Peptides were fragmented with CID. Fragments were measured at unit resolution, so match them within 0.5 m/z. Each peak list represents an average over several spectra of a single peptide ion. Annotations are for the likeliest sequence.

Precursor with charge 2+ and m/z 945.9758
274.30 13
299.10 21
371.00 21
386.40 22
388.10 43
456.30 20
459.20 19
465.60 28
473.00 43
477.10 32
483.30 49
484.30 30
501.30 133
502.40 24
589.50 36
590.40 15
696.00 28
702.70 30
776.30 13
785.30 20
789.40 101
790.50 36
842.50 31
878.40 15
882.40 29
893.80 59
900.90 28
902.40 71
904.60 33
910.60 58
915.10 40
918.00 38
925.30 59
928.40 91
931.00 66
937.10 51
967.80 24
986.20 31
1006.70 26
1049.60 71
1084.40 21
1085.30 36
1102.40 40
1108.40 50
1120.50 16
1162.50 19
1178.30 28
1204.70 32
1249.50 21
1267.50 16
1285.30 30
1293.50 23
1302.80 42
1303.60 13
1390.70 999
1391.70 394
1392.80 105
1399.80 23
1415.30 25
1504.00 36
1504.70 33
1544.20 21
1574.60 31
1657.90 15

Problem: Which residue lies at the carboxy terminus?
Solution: It is lysine (K).

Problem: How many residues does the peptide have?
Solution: Length: 17 residues.

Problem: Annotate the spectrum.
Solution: 1390.70 [y12]; 1391.70 [y12 13C]; 501.30 [b5]; 789.40 [y7]; 1049.60 [y9]; 902.40 [y8]; 937.10 [parent-H2O^2]; 483.30 [b5-H2O]; 388.10 [b4]; 1302.80 [b12]; 1102.40 [b10]; 790.50 [y7 13C]; 589.50 [y5]; 842.50 [b8]; 502.40 [b5 13C]; 371.00 [b4-NH3]; 299.10 [b3-H2O]; 1084.40 [b10-H2O]; 459.20 [y4-NH3]; 1657.90 [b15]; 590.40 [y5 13C]

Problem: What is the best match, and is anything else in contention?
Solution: NSDAIPDEFISLLQNSK (99%)

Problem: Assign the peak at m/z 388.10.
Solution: The annotation at m/z 388.10 is b4, which stands for the first 4 residues (NSDA), charge 1+.